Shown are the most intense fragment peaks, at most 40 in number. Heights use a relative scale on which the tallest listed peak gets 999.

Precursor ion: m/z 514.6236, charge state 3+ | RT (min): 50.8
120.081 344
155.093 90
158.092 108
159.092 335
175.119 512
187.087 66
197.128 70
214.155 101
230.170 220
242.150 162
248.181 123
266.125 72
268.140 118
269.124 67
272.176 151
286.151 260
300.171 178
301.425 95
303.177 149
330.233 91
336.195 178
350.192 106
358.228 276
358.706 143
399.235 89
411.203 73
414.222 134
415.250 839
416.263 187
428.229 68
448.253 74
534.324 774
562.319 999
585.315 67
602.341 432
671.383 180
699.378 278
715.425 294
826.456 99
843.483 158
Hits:
* (tmt)-QGFHQLWLQR - high, 99%
Theoretical neutral mass: 1540.8466 Da | Precursor mass error: +1.6 ppm | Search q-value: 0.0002 | Protein match: U3 small nucleolar RNA-associated protein 4 homolog (Utp4, Q8R2N2) | Residues: 570-579 | Species: Mus musculus | Neutral mass: 1540.849 Da | Order not fixed by the main ion series: none
Fragment ions:
y1: 175.12
y2: 303.18
y3: 416.26
y4: 602.34
y5: 715.43
y6: 843.48
b1: 358.23
b2: 415.25
b3: 562.32
b4: 699.38
b4^2: 350.19
b5^2: 414.22
y1-17: 158.09
y2-17: 286.15
y3-17: 399.24
y4-17: 585.32
y6-17: 826.46
a1: 330.23
a3: 534.32
a4: 671.38
int. QL-28: 214.16
int. QL: 242.15
int. HQ: 266.13
int. LW-28: 272.18
int. LW: 300.17
int. QLW: 428.23
immonium F: 120.08
immonium W: 159.09
intact tag: 230.17

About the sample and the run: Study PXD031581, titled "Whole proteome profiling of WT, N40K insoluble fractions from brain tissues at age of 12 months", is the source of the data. The sample under study is from Mus musculus. Sample details: run type: fraction series; material: hippocampus; time: 12 months of age; extract: RIPA-insoluble fraction (8 M urea, 2% SDS); tmt mix: wild type and N40K transgenic; fraction: 28. For digestion, trypsin was used. The mass spectrometer used was Q Exactive HF, with HCD as the fragmentation method.